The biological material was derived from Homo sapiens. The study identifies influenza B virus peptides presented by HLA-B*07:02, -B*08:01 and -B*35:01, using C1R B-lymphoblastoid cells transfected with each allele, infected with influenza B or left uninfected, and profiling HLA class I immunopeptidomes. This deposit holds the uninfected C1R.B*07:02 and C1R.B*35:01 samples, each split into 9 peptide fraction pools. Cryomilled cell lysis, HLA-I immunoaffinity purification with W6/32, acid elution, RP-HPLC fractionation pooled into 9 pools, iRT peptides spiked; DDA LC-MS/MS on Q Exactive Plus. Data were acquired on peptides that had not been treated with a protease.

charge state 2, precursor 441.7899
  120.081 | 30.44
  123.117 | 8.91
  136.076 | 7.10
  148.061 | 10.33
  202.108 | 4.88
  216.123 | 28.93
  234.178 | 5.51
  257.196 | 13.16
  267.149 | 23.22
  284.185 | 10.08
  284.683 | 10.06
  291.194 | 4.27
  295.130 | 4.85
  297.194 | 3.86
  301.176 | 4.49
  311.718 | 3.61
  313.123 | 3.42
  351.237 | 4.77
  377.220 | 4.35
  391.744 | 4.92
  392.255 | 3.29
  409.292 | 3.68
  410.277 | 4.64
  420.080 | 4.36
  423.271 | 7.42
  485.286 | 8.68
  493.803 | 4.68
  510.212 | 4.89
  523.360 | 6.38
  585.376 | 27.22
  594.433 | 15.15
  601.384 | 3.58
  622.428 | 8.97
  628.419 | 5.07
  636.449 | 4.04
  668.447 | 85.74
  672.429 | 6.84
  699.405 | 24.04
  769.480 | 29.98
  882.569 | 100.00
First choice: LPAKILVE (good)
Chemical formula: C42H75N9O11; Theoretical neutral mass: 881.5586 Da; Intensity explained: 30%; Bonds covered: 7 of 7; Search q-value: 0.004; Protein's organism: Homo sapiens; Residues whose order the peaks leave open: none
Assignments: 148.061 is y1; 601.384 is y5; 672.429 is y6; 769.480 is y7; 410.277 is b4; 523.360 is b5; 636.449 is b6; 882.569 is precursor